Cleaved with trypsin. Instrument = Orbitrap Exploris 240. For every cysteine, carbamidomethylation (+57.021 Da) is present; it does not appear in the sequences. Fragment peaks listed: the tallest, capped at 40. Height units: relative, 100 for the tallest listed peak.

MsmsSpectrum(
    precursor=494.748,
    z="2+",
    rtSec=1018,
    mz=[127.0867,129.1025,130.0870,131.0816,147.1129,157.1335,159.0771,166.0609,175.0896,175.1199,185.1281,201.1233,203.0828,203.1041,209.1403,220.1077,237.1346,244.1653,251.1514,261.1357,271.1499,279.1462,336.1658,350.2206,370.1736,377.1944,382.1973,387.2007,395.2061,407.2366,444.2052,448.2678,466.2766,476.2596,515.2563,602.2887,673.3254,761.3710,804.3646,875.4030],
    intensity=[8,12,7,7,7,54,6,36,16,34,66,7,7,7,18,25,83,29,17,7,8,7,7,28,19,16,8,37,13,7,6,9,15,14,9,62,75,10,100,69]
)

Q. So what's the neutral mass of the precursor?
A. With 1.00728 as the proton mass, (m/z − 1.00728) × 2 = 987.481 Da.

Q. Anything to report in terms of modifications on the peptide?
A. No.

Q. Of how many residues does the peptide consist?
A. It contains 9 residues.

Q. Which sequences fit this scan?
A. IAMASQPDR
How sure: near certain
Alternatives: none found

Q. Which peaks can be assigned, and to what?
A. y1 (175.1199), y4 (515.2563), y6 (673.3254), y7 (804.3646), y8 (875.4030), b2 (185.1281), y3-17 (370.1736), a2 (157.1335), AS-28 internal (131.0816), AS internal (159.0771), AM-28 internal (175.0896), AM internal (203.0828)

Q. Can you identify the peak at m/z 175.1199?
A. m/z 175.1199 is identified as y1, representing the last residue (R), charge 1+.

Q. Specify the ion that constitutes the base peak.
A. At m/z 804.3646 the ion is y7, which denotes the last 7 residues (MASQPDR), charge 1+.